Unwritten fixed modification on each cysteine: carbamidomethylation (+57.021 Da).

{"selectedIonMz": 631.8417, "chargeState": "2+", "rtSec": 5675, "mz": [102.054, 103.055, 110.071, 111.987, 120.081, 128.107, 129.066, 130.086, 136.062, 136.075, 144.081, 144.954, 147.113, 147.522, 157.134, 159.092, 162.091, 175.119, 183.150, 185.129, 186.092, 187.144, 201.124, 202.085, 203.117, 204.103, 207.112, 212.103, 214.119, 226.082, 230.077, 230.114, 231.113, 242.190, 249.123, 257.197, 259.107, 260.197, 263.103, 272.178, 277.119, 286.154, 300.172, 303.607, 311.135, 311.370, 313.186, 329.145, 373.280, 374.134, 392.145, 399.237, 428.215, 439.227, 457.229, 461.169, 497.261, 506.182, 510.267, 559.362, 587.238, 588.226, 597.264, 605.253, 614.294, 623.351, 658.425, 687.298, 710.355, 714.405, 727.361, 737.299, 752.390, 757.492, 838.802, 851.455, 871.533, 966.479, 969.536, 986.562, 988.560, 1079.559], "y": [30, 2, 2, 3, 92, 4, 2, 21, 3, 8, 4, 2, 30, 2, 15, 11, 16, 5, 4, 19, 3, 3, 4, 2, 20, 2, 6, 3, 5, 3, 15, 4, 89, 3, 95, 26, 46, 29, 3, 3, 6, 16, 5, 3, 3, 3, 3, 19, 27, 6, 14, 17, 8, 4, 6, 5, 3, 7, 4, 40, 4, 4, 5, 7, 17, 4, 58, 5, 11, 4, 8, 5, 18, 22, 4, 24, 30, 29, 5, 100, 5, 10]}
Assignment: (+42.01)-SFDNVVWLIK (prob. 80%)
Neutral mass: 1261.669 Da
Identified fragments:
102.054: a1
120.081: F immonium
130.086: y1-NH3
147.113: y1
159.092: W immonium
214.119: int. NV
230.077: int. DN
249.123: a2
259.107: b2-H2O
260.197: y2
263.103: int. FD
277.119: b2
286.154: int. VW
300.172: int. WL
313.186: int. NVV
329.145: int. DNV
373.280: y3
374.134: b3-H2O
392.145: b3
399.237: int. VWL
428.215: int. DNVV
506.182: b4
559.362: y4
587.238: b5-H2O
588.226: b5-NH3
605.253: b5
658.425: y5
687.298: b6-NH3
757.492: y6
871.533: y7
969.536: y8-NH3
986.562: y8

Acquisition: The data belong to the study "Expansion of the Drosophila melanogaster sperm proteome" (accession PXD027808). Sample: Drosophila melanogaster. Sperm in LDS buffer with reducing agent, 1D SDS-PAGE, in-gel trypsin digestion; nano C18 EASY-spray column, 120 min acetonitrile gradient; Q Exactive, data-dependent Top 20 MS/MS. Sample conditions: strain: w1118; material: sperm from seminal vesicles; time: 7 days old; medium: cornmeal medium. The enzyme used for digestion was trypsin. MS used: Q Exactive.